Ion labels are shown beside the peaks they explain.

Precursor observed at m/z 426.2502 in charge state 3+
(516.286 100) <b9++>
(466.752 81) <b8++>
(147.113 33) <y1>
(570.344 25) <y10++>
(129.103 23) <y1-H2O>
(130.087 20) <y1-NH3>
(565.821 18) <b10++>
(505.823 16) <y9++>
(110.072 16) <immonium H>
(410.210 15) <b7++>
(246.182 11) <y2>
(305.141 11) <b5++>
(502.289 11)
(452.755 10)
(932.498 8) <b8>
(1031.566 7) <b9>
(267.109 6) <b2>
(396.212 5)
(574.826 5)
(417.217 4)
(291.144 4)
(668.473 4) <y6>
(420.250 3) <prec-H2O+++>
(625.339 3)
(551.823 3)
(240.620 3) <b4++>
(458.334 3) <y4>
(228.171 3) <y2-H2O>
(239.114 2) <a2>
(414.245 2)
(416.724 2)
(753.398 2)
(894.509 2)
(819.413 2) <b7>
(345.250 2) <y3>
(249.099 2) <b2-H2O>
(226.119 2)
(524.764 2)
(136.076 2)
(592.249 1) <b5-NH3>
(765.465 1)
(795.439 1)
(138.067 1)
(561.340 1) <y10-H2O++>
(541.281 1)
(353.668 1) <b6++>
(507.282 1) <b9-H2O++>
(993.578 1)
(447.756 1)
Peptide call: HEGREPLLVVK, almost certain, 99%
Chemical formula: C57H97N17O16 | Bonds covered: 9 of 10 | Measured neutral mass: 1275.729 Da | Order not shown by the fragments: G3-R4

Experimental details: Sample details: run type: standard. Fragmentation was carried out by HCD. Origin: chemical peptide synthesis.